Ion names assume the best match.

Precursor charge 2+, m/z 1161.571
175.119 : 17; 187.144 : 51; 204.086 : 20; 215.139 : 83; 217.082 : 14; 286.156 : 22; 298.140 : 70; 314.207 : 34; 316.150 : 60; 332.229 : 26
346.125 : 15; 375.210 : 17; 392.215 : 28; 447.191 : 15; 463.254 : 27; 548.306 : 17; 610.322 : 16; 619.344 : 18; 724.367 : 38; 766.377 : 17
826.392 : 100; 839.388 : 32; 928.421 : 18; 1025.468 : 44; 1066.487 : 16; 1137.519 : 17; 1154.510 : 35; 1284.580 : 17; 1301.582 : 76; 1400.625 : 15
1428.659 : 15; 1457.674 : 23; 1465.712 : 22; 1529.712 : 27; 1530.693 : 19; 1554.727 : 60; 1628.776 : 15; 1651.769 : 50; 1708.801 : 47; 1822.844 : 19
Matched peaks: y4 = 392.22; y5 +A = 463.25; y6 +F = 610.32; y7 +N = 724.37; y8 +D = 839.39; y9 +W = 1025.47; y10 +E = 1154.51; y11 +F = 1301.58; y13 +GV = 1457.67; y14 +P = 1554.73; y15 +P = 1651.77; y15^2+ = 826.39; y16 +G = 1708.80; y17 +N = 1822.84; b2 +TI = 215.14; b3 +V = 314.21; b13-H2O = 1465.71; a2 = 187.14; int. VW = 286.16
Top hit: TIVWNGPPGVFEWDNFASGTK (90%)
Modifications: none | Molecular formula: C109H152N26O31 | Explained intensity: 63% | Backbone bonds with an ion: 15 of 20 | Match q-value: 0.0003 | Precursor neutral mass: 2321.127 Da

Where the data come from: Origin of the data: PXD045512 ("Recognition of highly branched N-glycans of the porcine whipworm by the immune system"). Taxon: Trichuris suis. Proteins were subjected to digestion with trypsin. The experiment used Q Exactive as its mass spectrometer.